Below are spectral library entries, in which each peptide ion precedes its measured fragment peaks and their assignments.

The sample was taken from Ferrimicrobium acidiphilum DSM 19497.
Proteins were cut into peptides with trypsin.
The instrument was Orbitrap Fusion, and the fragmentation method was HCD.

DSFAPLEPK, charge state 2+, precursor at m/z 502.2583
98.839; 4
112.050; 62
120.081; 50 <immonium F>
167.177; 7
173.383; 38
173.402; 61
175.072; 22 <a2>
192.447; 9
194.767; 7
201.123; 20
203.067; 9 <b2>
229.118; 16
243.505; 8
244.166; 31 <y2>
292.177; 15 <y5^2+>
332.124; 35 <b3-H2O>
340.188; 14 <int PLE>
350.137; 21 <b3>
355.196; 13 <y3-H2O>
375.190; 7
493.222; 15
583.346; 100 <y5>
591.845; 10
601.337; 17
607.281; 46
654.385; 55 <y6>
676.331; 10
688.395; 9
689.402; 14
757.003; 9
801.453; 32 <y7>
How sure: firm

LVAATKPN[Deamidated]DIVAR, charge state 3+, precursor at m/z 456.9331
129.102; 27
143.081; 3 <int AA>
173.382; 4
173.400; 15
185.165; 45 <a2>
212.139; 7 <int TK-H2O>
213.160; 15 <b2>
226.155; 3 <int KP>
230.150; 16 <int TK>
244.129; 2 <int AAT>
244.165; 11
283.176; 2
284.198; 2 <b3>
315.202; 4
354.214; 4
386.239; 11
393.212; 5 <y7^2+>
483.217; 3
499.323; 9
507.783; 4 <y9^2+>
519.715; 4
533.714; 5
543.300; 9 <y10^2+>
562.223; 7
569.814; 5 <y11-H2O^2+>
573.335; 12 <y5>
578.819; 58 <y11^2+>
590.242; 3
590.739; 5
598.751; 4
603.743; 19
612.748; 5
613.251; 5
628.353; 8 <y12^2+>
653.781; 3
688.363; 7 <y6>
767.404; 3 <y7-H2O>
777.354; 3
785.414; 100 <y7>
913.505; 3 <y8>
How sure: firm

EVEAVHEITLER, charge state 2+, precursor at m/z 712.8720
173.384; 7
173.402; 18
175.119; 10 <y1>
183.112; 6
201.087; 14 <int EA>
201.124; 18 <a2>
229.118; 9 <b2>
244.166; 4
321.093; 4
340.151; 12 <b3-H2O>
358.162; 13 <b3>
411.188; 9 <b4-H2O>
429.199; 23 <b4>
449.245; 34 <y7^2+>
498.778; 8 <y8^2+>
518.297; 10 <y4>
528.270; 6 <b5>
534.297; 13 <y9^2+>
589.817; 12 <y10-H2O^2+>
590.309; 5 <y10-NH3^2+>
595.322; 5
598.820; 27 <y10^2+>
631.380; 23 <y5>
648.352; 11 <y11^2+>
665.324; 8 <b6>
695.356; 4
703.871; 74 <prec-H2O^2+>
710.348; 6
760.425; 40 <y6>
794.366; 7 <b7>
809.411; 7
897.281; 5
897.482; 100 <y7>
907.471; 5
910.469; 21
996.549; 28 <y8>
1009.538; 13
1067.584; 17 <y9>
1068.602; 6
1196.630; 21 <y10>
How sure: firm

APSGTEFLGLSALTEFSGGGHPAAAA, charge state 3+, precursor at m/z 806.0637
173.386; 28
173.405; 20
240.134; 14 <int PAA>
396.161; 11
400.220; 35 <y5>
521.766; 30
530.772; 11
543.238; 20 <b6>
557.284; 53
619.288; 11
623.334; 16
635.292; 14
651.323; 21 <y8>
664.350; 52
673.356; 26
708.345; 90 <y9>
728.872; 21
729.375; 29
773.326; 13
795.378; 100 <y10>
800.403; 18
803.399; 31 <b8>
860.419; 25 <b9>
942.447; 98 <y11>
955.497; 11 <b10-H2O>
973.500; 45 <b10>
1009.486; 11
1042.524; 45 <b11-H2O>
1053.482; 13 <y12-H2O>
1060.540; 24 <b11>
1071.493; 44 <y12>
1083.494; 13
1113.562; 41 <b12-H2O>
1128.560; 13 <b24^2+>
1131.568; 62 <b12>
1172.536; 57 <y13>
1244.659; 26 <b13>
1327.695; 12 <b14-H2O>
1474.748; 17 <b15>
1475.718; 11
How sure: firm